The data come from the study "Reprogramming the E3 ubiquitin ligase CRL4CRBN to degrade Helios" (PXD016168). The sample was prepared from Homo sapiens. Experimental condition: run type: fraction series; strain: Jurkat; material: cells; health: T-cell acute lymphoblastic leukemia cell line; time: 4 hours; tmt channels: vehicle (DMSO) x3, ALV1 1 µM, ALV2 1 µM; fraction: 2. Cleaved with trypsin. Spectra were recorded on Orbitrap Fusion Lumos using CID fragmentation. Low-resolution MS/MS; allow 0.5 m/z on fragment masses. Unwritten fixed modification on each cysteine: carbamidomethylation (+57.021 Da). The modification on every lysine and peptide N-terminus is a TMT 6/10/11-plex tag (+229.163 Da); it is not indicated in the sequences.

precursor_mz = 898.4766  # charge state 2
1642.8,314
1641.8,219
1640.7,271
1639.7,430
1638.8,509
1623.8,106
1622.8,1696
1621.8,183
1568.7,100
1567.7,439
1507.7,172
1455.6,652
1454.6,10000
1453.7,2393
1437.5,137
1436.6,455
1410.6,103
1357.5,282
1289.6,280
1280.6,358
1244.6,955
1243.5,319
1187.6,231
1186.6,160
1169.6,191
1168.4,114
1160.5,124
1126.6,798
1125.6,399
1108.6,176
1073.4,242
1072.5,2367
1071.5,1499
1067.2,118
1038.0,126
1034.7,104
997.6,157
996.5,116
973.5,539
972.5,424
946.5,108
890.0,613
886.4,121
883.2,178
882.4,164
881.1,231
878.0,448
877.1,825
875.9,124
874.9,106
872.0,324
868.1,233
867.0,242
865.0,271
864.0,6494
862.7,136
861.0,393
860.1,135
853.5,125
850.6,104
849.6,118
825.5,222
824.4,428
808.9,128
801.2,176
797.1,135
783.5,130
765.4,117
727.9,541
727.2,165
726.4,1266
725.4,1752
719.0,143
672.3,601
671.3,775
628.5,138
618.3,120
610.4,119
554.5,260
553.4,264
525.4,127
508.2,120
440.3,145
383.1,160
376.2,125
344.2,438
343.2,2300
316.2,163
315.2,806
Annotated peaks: y5 = 671.3 | y8 = 972.5 | y9 = 1071.5 | y11 = 1243.5 | y13 = 1453.7 | b1 = 343.2 | b3 = 553.4 | b5 = 725.4 | b6 = 824.4 | b9 = 1125.6 | y13-NH3 = 1436.6 | a1 = 315.2 | b6 M+1 = 825.5 | y13-NH3 M+1 = 1437.5
Top candidate: LPIGDVATQ(+0.98)YFADR
Match confidence: fairly confident
Calculated mass: 1794.9355 Da; Explained intensity: 24%; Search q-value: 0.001; Source protein: T-complex protein 1 subunit eta (CCT7, Q99832); Taxon: Homo sapiens; Precursor neutral mass: 1794.939 Da